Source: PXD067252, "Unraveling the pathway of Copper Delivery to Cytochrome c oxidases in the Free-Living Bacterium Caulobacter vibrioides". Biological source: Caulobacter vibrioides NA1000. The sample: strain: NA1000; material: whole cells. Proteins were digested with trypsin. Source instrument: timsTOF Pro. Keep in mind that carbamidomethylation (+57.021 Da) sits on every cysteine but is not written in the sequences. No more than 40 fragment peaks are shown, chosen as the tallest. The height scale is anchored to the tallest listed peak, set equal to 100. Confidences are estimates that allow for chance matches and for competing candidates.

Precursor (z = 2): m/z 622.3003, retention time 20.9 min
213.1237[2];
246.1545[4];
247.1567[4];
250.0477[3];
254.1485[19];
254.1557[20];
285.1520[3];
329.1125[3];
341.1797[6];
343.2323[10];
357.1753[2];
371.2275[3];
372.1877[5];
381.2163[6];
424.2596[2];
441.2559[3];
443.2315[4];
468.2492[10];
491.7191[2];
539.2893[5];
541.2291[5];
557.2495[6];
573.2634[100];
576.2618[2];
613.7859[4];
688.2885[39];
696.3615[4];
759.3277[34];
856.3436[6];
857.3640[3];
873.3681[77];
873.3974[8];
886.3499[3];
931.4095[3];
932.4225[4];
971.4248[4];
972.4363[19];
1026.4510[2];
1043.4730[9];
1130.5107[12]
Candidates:
  ISAVNADPDDAR (prob. 99%)
PTMs: none; Monoisotopic mass: 1242.5840 Da; Error: +1.6 ppm; Share of listed intensity explained: 78%; Source protein: Histidine utilization repressor (CCNA_01013, A0A0H3C748); Protein positions: 178-189; Taxon: Caulobacter vibrioides; Observed mass: 1242.586 Da; Order taken from the database: P8-D10, A11-R12
Annotated peaks: 246.1545 is y2, 254.1485 is b3-H2O, 343.2323 is a4, 371.2275 is b4, 372.1877 is SAVN internal, 468.2492 is b5-NH3, 557.2495 is y11-NH3^2, 573.2634 is y5, 613.7859 is precursor-NH3^2, 688.2885 is y6, 759.3277 is y7, 856.3436 is y8-NH3, 873.3681 is y8, 972.4363 is y9, 1026.4510 is y10-NH3, 1043.4730 is y10, 1130.5107 is y11